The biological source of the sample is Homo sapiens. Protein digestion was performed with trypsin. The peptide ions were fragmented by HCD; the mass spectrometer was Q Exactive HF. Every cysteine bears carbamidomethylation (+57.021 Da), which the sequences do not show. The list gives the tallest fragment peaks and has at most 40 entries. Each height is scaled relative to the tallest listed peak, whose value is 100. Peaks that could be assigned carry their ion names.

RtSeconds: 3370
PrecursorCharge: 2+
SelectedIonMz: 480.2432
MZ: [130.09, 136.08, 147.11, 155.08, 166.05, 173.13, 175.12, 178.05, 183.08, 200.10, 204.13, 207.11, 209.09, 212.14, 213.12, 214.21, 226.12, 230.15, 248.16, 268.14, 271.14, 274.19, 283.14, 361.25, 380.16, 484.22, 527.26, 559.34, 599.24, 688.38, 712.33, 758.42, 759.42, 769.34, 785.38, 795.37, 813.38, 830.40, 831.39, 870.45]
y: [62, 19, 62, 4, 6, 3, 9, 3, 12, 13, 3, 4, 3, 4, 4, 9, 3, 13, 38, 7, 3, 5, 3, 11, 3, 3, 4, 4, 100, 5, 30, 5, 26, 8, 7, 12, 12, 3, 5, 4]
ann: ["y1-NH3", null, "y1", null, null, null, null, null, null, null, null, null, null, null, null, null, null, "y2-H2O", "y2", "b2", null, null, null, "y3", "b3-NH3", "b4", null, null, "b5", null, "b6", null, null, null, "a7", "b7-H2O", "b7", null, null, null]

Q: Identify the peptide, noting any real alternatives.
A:
1. [-17.0265]-QRESDITK [firm, 99%]